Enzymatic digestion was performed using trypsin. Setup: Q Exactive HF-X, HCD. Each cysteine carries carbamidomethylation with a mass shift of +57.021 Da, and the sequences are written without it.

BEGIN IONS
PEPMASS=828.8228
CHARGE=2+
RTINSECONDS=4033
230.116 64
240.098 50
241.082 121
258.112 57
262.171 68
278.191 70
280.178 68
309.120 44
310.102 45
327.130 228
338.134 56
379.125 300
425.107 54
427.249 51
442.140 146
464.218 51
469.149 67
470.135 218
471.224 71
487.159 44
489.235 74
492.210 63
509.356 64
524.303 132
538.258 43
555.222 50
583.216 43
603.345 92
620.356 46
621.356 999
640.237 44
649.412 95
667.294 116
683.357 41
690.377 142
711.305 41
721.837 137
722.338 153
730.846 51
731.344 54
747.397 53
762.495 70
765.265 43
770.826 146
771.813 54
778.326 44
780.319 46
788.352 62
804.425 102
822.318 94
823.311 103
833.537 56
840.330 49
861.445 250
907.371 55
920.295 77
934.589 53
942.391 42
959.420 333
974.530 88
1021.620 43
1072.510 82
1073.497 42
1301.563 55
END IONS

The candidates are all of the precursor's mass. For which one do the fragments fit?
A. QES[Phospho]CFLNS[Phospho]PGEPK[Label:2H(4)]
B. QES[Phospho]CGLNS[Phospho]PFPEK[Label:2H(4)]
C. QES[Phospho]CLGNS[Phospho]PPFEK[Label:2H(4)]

Result: C, QES[Phospho]CLGNS[Phospho]PPFEK[Label:2H(4)]. Counting the matched b and y ions gives 3 for A, 7 for B and 9 for C.

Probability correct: 99%
Assigned peaks:
621.356 y5
959.420 y8
861.445 y8-H3PO4
327.130 b3-H3PO4
690.377 y6-H3PO4
524.303 y4
241.082 b2-NH3
804.425 y7-H3PO4
603.345 y5-H2O
974.530 y9-H3PO4
1072.510 y9
471.224 internal-PPFE
280.178 y2
262.171 y2-H2O
230.116 a2
788.352 y6
258.112 b2
1301.563 y11-H3PO4
425.107 b3
427.249 y3
240.098 b2-H2O
487.159 b4-H3PO4
942.391 y8-NH3